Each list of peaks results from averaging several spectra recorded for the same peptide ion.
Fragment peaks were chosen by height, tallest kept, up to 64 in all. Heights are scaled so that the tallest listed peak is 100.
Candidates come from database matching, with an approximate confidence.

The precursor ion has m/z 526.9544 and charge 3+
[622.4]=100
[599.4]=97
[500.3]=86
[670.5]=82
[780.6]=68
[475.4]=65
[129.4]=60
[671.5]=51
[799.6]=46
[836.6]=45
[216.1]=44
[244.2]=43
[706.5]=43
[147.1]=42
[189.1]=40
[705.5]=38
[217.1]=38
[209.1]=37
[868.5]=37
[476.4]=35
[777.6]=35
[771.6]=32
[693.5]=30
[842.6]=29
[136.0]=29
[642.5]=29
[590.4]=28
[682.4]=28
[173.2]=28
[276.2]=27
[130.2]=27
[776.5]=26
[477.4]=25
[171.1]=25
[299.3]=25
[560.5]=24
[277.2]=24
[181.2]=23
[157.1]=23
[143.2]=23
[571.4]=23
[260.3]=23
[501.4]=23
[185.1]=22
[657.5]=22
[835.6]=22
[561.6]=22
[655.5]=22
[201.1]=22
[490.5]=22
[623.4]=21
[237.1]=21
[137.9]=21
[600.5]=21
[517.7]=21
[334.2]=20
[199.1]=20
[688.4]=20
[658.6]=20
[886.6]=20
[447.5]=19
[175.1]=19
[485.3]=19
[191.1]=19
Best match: TRLEVAESAFSQLK
ID confidence: 99%
Mods: none | Molecular formula: C69H115N19O23 | Matched intensity: 36% | Bond coverage: 9 of 13
Peak labels:
m/z 147.1: y1
m/z 260.3: y2
m/z 475.4: y4
m/z 622.4: y5
m/z 693.5: y6
m/z 780.6: y7
m/z 500.3: b4
m/z 599.4: b5
m/z 670.5: b6
m/z 799.6: b7
m/z 886.6: b8
m/z 571.4: a5
m/z 642.5: a6
m/z 501.4: b4 isotope
m/z 600.5: b5 isotope
m/z 623.4: y5 isotope

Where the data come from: The sample was prepared from Zea mays. The data were collected using HCD fragmentation. Fragment masses are of low resolution, good to about 0.5 m/z.